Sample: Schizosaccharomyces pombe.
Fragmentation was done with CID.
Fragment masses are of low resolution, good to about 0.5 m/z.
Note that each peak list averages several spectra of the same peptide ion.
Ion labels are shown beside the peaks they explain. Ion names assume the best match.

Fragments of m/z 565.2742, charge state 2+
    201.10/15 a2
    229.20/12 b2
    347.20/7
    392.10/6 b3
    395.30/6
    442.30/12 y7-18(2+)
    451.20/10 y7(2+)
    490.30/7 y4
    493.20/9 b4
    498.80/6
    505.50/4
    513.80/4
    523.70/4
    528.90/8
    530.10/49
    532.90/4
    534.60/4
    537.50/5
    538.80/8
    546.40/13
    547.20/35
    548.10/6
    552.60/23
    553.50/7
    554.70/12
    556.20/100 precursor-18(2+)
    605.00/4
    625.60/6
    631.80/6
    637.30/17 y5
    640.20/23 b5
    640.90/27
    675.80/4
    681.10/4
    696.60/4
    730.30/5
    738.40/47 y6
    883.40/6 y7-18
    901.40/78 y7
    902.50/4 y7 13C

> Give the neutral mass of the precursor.
1128.534 Da, the result of (m/z minus 1.00728) times 2.

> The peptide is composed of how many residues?
Residues: 9.

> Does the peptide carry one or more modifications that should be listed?
No modifications to list.

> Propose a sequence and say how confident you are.
1) DLYTFDIDK - almost certain

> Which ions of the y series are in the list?
y4, y5, y6 and y7.

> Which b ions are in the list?
b2, b3, b4 and b5.

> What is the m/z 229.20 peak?
Peak at m/z 229.20, assigned b2: the first 2 residues (DL), charge 1+.

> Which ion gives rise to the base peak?
Assignment for m/z 556.20: precursor-18(2+), i.e. the whole peptide after loss of water.